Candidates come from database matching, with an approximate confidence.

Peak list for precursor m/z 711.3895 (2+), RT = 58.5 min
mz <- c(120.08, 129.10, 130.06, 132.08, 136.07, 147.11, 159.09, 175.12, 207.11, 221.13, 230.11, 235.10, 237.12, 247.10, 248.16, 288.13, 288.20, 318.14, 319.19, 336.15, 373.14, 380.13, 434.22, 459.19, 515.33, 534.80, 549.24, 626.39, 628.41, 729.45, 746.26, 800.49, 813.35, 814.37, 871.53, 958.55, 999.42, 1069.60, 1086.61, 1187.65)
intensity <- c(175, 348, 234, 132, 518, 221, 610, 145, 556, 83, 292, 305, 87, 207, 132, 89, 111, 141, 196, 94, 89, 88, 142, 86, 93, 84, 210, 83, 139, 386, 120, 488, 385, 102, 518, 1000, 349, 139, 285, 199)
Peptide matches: {"AYTQSAATLNLLR": "firm"}
Modified residues: none
Calculated monoisotopic mass: 1420.7674 Da
Error: -2.1 ppm
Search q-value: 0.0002
Annotated peaks: y9 = 958.55, a2 = 207.11, Imm-Y = 136.07, y8 = 871.53, y7 = 800.49, y6 = 729.45, b2 = 235.10, int(TQ) = 230.11, y10 = 1086.61, y11 = 1187.65, y1 = 175.12, b3-H2O = 318.14, y5 = 628.41, y2 = 288.20, b3 = 336.15, y4 = 515.33, y10-H2O²⁺ = 534.80

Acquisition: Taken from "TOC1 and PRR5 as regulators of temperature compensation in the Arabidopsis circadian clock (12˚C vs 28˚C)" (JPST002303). This sample is of Arabidopsis thaliana origin. The proteins were cleaved with trypsin. Precursors were fragmented using HCD; instrument: Orbitrap Exploris 480.